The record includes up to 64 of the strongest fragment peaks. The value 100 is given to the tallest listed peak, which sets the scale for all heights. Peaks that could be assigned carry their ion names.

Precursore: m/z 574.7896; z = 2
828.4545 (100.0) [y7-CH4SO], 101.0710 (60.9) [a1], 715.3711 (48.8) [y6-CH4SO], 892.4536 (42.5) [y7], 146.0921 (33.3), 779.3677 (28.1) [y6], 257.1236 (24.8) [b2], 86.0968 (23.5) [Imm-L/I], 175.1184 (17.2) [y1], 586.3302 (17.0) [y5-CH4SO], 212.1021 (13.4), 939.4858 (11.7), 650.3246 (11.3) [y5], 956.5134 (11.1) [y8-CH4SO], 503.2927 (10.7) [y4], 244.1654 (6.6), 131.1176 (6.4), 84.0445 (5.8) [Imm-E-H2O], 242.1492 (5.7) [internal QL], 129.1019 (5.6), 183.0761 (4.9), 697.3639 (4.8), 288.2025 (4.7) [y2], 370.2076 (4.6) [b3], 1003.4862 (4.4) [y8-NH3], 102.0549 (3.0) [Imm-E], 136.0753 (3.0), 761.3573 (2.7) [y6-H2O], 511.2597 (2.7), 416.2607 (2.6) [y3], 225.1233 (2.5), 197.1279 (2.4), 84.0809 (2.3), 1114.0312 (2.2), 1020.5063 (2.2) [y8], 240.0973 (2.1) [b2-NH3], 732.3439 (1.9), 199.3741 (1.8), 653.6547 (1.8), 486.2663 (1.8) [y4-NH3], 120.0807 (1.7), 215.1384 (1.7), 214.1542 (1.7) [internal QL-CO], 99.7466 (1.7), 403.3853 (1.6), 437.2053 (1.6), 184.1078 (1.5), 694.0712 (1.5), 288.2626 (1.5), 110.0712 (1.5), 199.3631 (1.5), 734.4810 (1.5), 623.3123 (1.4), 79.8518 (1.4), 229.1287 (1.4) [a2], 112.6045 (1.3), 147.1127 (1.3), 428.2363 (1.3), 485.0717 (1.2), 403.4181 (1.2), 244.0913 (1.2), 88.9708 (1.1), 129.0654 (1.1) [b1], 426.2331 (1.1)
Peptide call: [+57.0215]-AQLEM[+15.9949]SQIR (fairly high)
Modified residues: carbamidomethylation on the N-terminus and oxidation on M5 | Elemental formula: C46H81N15O17S | Error: -0.8 ppm | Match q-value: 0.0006

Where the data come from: The origin of the sample is Schistosoma mansoni. Proteolysis was carried out with trypsin. The instrument in this experiment was Q Exactive HF.